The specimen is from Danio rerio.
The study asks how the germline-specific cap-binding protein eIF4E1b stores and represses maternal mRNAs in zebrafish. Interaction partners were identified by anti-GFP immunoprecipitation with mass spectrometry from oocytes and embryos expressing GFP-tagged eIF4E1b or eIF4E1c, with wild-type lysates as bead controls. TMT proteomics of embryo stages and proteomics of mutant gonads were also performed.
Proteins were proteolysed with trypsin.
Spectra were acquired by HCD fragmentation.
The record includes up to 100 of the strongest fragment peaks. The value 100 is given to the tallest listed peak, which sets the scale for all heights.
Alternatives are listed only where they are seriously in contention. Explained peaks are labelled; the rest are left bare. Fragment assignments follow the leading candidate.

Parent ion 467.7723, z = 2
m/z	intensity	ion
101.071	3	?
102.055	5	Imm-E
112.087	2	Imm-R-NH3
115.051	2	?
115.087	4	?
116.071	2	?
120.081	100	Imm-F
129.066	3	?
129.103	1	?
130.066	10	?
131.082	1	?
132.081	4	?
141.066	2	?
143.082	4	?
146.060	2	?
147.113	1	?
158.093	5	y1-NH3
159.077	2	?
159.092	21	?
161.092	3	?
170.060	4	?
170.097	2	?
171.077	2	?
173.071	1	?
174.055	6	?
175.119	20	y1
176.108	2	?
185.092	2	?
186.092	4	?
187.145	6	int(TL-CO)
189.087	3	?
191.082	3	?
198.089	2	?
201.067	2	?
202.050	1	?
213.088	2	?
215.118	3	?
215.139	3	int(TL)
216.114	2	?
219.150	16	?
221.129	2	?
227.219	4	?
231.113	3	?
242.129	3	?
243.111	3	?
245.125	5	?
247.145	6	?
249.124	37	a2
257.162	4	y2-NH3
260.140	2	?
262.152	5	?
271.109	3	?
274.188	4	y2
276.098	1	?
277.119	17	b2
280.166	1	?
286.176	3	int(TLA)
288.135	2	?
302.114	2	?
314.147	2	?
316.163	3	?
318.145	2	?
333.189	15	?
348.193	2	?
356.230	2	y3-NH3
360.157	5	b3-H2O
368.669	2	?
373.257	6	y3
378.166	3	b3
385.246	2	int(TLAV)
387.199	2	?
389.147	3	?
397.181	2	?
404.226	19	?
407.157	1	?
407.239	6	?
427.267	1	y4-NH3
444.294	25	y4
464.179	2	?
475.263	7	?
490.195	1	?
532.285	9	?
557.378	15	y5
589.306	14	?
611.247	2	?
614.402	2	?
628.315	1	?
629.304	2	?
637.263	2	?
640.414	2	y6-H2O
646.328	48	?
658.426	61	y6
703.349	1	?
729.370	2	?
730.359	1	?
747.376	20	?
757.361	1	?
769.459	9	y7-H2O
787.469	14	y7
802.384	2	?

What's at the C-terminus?
Residue: arginine (R).

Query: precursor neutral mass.
Subtract 1.00728 from the m/z and multiply the result by 2: 933.530 Da.

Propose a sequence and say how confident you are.
FETLAVVR 99%